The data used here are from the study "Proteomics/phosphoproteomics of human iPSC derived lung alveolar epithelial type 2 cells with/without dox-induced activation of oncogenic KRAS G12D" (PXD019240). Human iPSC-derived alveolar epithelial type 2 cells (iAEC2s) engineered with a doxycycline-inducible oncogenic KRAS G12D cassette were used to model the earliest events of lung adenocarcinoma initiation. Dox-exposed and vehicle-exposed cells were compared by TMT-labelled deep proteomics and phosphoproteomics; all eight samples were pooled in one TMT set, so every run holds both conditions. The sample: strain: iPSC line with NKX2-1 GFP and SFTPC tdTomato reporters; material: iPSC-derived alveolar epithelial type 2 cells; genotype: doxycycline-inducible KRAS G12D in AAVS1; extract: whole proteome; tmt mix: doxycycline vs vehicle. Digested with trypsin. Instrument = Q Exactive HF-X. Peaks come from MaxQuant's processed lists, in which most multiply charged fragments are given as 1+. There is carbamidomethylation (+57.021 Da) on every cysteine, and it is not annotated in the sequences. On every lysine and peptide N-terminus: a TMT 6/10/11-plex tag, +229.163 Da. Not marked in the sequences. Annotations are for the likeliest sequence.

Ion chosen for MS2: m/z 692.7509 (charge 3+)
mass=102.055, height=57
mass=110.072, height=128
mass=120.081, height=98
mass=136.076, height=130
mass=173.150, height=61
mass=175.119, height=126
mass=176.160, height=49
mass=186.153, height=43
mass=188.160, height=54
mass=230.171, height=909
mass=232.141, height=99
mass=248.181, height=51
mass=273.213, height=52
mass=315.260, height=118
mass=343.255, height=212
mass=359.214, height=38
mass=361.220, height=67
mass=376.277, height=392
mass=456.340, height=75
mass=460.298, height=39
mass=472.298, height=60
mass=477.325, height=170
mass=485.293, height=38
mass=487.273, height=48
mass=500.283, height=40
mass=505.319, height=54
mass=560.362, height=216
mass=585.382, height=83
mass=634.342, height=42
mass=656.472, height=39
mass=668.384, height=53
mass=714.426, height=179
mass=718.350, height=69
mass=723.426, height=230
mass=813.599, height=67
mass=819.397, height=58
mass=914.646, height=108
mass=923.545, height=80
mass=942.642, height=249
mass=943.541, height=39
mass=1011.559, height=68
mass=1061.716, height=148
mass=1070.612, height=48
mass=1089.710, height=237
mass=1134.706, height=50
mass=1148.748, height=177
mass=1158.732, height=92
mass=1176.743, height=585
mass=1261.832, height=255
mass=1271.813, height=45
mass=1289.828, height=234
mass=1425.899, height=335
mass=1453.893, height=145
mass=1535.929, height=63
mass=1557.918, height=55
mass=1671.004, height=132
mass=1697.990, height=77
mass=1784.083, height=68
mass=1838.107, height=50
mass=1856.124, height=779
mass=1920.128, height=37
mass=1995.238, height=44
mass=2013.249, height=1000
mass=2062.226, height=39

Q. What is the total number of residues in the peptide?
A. 11 amino acid residues.

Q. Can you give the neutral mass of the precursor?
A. 2075.231 Da, calculated as (m/z − 1.00728) × 3.

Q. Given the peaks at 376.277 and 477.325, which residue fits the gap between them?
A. Measured gap 101.048 versus residue mass 101.048: a match to threonine (T).

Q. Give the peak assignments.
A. y1 +K = 376.28 | y2 +T = 477.33 | b1 +L = 343.26 | b2 +I = 456.34 | b3 +K = 813.60 | b4 +E = 942.64 | b5 +F = 1089.71 | b6 +S = 1176.74 | b7 +I = 1289.83 | y2-NH3 = 460.30 | y3-CH4SO = 560.36 | y4-CH4SO = 723.43 | y6-CH4SO = 923.55 | y7-CH4SO = 1070.61 | b6-H2O = 1158.73 | b7-H2O = 1271.81 | b9-CH4SO = 1535.93 | a1 = 315.26 | a4 = 914.65 | a5 = 1061.72 | a6 = 1148.75 | a7 = 1261.83 | imm(E) = 102.06 | imm(F) = 120.08 | imm(Y) = 136.08 | tag ion = 230.17

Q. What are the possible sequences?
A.
1) LIKEFSIYM[+15.9949]TK	confident

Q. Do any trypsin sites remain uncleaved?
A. The peptide has 1, after K3.

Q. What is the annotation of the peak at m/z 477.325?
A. At m/z 477.325 the ion is y2, which denotes the last 2 residues (TK), charge 1+.

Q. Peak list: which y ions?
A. y1 and y2.